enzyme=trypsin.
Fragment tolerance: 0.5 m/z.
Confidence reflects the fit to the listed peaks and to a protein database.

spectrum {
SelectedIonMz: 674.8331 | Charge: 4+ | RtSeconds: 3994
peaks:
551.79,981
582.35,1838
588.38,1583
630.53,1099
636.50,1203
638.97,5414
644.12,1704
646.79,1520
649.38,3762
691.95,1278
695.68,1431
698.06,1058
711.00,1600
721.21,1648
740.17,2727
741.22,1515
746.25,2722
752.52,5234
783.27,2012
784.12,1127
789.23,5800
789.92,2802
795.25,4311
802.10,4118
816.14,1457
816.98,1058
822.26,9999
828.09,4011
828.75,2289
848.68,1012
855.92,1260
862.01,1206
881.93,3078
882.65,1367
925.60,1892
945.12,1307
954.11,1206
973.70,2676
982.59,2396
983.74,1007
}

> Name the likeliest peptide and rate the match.
ITVFGSGAGGSC[Carbamidomethyl]VNLLTLSHYSEGNR - 0.99

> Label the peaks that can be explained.
638.97 y11++, 752.52 y13++, 802.10 y14++, 881.93 y15++, 925.60 y16++, 954.11 y17++, 982.59 y18++, 795.25 y23+++, 828.09 y24+++, 711.00 b15++